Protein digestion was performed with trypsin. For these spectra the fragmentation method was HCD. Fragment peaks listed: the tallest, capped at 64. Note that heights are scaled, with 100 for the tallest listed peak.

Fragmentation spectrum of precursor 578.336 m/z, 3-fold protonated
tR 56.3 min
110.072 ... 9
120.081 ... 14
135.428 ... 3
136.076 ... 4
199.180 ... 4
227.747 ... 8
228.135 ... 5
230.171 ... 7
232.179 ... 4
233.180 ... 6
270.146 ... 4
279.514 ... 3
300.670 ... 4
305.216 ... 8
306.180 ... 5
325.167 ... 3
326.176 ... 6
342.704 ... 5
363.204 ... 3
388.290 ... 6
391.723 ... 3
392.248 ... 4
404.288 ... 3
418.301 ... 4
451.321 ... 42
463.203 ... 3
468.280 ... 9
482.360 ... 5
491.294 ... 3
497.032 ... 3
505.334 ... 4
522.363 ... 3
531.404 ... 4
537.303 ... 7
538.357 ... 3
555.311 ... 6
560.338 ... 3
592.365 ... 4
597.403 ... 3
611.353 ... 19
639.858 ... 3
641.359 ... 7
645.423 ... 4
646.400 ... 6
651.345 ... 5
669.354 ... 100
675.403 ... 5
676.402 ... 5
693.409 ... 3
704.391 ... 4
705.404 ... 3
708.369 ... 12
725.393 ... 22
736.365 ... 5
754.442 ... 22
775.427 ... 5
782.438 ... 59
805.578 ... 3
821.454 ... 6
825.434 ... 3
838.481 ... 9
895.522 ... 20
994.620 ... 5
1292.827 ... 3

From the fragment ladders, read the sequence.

A precursor at m/z 578.336 with charge 3+ means a neutral mass of 1731.986 Da.

Series: y; read from: C-terminus; start: water plus a proton (19.018):
y1 451.321: +432.303 = K(+304.21)
y2 611.353: +160.032 = C(+57.02)
y3 725.393: +114.040 = N
y4 838.481: +113.088 = L/I
Difference between MH+ and the last y ion: 894.51 = an unread stretch

The b-ion series, read from the N-terminus, with a start of 1.007 (one proton):
b1 468.280: +467.273 = Y with the terminal +304.21
b2 555.311: +87.031 = S
b3 669.354: +114.043 = N
b4 782.438: +113.084 = L/I
b5 895.522: +113.084 = L/I

Spectrum assigned to [+304.2071]-YSNILLNC[+57.0215]K[+304.2071] (calc. 1731.984 Da). The masses do not tell L from I, so that choice is not read from the ladders.

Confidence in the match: 0.99
Explained peaks: {"immonium Y": 136.076, "internal NI": 228.135, "whole tag": 305.216, "y2^2": 306.180, "y3^2": 363.204, "y1": 451.321, "b1": 468.280, "b2-H2O": 537.303, "b2": 555.311, "y2": 611.353, "a3": 641.359, "b3-H2O": 651.345, "b3": 669.354, "y3-NH3": 708.369, "y3": 725.393, "a4": 754.442, "b4": 782.438, "y4-NH3": 821.454, "y4": 838.481, "b5": 895.522}